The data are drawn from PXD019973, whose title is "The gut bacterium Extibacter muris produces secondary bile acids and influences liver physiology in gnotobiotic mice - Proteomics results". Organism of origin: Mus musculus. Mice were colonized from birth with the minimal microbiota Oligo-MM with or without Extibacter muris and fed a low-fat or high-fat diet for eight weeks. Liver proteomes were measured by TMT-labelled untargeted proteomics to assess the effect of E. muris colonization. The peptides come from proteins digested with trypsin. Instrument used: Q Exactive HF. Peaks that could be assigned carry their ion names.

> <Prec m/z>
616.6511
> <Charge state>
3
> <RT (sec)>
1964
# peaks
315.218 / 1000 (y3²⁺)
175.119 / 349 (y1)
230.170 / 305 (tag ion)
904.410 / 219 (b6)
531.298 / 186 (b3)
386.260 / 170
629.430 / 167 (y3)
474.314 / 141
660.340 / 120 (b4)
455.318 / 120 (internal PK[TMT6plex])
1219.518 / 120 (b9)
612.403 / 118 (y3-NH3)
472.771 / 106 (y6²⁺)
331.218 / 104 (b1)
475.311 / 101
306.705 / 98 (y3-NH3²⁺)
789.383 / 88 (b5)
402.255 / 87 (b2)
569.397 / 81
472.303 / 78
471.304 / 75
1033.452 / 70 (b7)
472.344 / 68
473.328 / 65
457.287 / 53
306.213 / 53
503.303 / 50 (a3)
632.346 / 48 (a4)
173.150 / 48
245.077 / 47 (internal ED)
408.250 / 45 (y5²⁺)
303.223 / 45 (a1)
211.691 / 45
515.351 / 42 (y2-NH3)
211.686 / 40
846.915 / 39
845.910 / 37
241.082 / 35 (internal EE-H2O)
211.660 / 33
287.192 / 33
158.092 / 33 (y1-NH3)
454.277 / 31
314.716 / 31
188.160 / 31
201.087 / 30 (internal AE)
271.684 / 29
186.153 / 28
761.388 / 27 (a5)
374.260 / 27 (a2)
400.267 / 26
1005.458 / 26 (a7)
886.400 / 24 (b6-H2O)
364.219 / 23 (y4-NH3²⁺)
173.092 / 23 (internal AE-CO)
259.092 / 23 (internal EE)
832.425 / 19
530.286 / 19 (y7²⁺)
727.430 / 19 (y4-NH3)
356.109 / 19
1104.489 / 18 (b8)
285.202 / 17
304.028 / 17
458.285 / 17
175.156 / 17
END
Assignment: [TMT6plex]-TAEEEDEADPK[TMT6plex]R
Estimated confidence: 0.99
Elemental formula: C71[13C]8H128N18[15N]2O30 | Protein's organism: Mus musculus | Observed mass: 1846.931 Da